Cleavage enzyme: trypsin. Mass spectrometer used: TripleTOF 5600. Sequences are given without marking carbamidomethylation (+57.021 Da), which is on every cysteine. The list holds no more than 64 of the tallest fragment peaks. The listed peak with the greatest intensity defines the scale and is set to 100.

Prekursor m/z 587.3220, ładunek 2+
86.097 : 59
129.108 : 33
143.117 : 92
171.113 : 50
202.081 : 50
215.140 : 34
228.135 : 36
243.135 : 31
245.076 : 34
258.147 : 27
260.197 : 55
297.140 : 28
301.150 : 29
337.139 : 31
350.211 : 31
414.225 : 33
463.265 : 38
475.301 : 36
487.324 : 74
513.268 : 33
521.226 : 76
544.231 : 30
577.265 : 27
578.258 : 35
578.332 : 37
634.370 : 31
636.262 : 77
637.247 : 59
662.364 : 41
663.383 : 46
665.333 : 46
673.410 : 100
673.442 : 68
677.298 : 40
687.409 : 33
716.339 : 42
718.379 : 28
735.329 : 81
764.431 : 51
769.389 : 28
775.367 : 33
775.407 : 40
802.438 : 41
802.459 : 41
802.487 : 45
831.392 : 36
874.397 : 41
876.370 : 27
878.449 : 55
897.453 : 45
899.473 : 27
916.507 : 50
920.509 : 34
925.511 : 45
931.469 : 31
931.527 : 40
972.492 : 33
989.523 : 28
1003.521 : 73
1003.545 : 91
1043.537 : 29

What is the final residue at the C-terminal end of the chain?
That is lysine (K).

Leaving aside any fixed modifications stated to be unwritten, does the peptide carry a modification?
Nope.

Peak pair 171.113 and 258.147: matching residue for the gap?
Gap of 87.034 observed, consistent with residue mass 87.032 for serine (S).

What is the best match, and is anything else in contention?
- GLSNESVNLLK - 99%

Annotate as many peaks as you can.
{"imm(L/I)": 86.10, "a2": 143.12, "b2": 171.11, "b3": 258.15, "y2": 260.20, "internal-SVN": 301.15, "y4": 487.32, "prec-H2O++": 578.33, "y7": 802.46, "y8-NH3": 899.47, "y8": 916.51, "y9": 1003.55}